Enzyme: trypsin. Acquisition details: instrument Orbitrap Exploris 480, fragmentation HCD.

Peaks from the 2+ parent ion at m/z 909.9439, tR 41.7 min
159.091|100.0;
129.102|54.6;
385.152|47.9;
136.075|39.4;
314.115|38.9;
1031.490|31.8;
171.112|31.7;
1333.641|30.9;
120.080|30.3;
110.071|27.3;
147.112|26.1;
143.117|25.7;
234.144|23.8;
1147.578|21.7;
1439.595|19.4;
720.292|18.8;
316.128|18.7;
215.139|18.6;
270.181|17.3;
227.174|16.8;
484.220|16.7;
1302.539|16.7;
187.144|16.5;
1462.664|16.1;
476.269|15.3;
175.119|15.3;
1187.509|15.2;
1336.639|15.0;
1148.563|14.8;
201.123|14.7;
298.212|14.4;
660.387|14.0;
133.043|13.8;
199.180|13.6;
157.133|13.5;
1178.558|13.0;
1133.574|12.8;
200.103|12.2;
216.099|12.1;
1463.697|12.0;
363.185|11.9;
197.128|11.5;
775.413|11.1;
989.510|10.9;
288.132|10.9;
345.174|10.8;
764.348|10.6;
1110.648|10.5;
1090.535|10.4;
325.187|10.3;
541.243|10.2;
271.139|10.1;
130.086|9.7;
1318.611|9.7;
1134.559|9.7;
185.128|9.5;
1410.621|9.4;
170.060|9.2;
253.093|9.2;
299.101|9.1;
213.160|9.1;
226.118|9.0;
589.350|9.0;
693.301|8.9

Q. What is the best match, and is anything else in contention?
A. AVWEGEGTDVDALIESK
Confidence: 99%

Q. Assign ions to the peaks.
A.
y1-H2O: 129.102
y1-NH3: 130.086
a2: 143.117
y1: 147.112
Imm-W: 159.091
b2: 171.112
y2: 234.144
internal-ALI: 298.212
y3-H2O: 345.174
y3: 363.185
y4: 476.269
y5: 589.350
y6: 660.387
y7: 775.413
y9: 989.510
y11: 1147.578
y13: 1333.641
y14: 1462.664